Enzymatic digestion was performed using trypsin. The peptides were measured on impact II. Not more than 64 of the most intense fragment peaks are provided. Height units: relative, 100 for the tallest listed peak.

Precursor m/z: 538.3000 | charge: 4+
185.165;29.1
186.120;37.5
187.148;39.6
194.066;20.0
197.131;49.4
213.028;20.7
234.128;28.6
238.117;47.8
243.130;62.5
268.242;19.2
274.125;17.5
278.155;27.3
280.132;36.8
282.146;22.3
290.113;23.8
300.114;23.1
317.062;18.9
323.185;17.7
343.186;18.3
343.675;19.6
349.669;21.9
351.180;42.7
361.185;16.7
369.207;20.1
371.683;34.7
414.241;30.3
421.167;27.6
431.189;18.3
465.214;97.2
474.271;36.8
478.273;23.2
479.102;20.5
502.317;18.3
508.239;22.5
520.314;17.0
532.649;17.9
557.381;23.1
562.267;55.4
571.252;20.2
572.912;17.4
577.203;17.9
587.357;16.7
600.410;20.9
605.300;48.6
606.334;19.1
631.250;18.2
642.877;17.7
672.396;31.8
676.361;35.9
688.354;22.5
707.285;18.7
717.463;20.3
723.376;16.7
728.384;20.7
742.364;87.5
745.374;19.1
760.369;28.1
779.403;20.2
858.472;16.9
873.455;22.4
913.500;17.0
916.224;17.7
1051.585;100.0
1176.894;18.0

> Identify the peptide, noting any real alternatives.
AAHANPPTLLLPVIHMLEGR
Reliability: 99%

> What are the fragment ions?
351.180 = b4 | 361.185 = y3 | 371.683 = y6 2+ | 465.214 = b5 | 474.271 = y4 | 562.267 = b6 | 605.300 = y5 | 742.364 = y6 | 760.369 = b8 | 873.455 = b9 | 1051.585 = y9

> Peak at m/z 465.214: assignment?
The ion at m/z 465.214 is b5, corresponding to the first 5 residues (AAHAN), charge 1+.

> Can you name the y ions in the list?
y3, y4, y5, y6 and y9.

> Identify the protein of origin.
Mannosyl-oligosaccharide glucosidase (Mogs, O88941), residues 504 to 523.